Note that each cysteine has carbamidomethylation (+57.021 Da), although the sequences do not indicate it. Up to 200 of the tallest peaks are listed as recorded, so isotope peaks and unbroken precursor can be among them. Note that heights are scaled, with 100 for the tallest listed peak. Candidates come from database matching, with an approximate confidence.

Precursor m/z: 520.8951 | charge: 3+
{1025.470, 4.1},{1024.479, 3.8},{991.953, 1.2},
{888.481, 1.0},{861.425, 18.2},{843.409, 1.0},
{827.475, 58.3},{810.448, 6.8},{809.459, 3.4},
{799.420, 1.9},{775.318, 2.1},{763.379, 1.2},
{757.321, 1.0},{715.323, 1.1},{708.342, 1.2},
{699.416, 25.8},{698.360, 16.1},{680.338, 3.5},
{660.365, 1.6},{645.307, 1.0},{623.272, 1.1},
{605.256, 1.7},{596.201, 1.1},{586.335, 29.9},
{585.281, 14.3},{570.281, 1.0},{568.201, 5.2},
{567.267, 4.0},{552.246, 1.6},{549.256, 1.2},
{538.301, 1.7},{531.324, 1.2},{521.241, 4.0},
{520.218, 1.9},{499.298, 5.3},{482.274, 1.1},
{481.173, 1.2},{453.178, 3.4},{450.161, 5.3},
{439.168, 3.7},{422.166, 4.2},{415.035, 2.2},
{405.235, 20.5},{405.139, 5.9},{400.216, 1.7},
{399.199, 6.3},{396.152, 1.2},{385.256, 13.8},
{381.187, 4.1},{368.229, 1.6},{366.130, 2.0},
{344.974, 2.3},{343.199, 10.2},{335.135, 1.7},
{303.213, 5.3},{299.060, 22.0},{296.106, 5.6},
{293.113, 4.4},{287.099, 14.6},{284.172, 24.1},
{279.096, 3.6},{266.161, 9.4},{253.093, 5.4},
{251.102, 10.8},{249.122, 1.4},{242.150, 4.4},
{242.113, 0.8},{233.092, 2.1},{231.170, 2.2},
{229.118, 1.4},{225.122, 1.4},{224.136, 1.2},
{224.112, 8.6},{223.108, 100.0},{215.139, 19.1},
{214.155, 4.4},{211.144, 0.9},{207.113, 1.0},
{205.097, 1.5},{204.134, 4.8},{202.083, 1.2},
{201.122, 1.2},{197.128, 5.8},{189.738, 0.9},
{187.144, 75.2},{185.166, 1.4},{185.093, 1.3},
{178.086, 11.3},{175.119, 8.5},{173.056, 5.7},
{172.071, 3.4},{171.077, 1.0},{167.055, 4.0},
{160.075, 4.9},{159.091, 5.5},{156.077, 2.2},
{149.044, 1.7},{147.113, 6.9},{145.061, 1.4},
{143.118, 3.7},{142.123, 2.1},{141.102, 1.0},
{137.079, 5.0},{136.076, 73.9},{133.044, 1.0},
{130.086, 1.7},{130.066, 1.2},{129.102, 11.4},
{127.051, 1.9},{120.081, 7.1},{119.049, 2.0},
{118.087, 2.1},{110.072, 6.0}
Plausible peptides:
1. SYDGNYYLWDHK: 99%
Modified residues: none
Chemical formula: C73H93N17O22
Calculated mass: 1559.6681 Da
Cleavages seen: 9 of 11
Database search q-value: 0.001
Order taken from the database: S1-Y2, G4-N5
Marked peaks: 147.113 -> y1 | 284.172 -> y2 | 399.199 -> y3 | 585.281 -> y4 | 698.360 -> y5 | 861.425 -> y6 | 1024.479 -> y7 | 251.102 -> b2 | 366.130 -> b3 | 129.102 -> y1-18 | 130.086 -> y1-17 | 266.161 -> y2-18 | 381.187 -> y3-18 | 567.267 -> y4-18 | 843.409 -> y6-18 | 233.092 -> b2-18 | 405.139 -> b4-18 | 223.108 -> a2 | 287.099 -> int DGN | 335.135 -> int GNY | 450.161 -> int YDGN | 110.072 -> imm H | 136.076 -> imm Y | 159.091 -> imm W | 137.079 -> imm Y isotope | 224.112 -> a2 isotope

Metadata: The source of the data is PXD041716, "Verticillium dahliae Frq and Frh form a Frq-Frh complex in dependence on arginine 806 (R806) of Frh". The sample under study is from Verticillium dahliae JR2. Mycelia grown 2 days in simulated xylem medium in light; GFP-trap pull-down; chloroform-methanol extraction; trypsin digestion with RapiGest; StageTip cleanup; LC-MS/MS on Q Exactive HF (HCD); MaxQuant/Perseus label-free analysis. Protein digestion was performed with trypsin. Instrument for these spectra: Q Exactive HF. Fragments with a clear isotope pattern were recalculated as singly charged ions.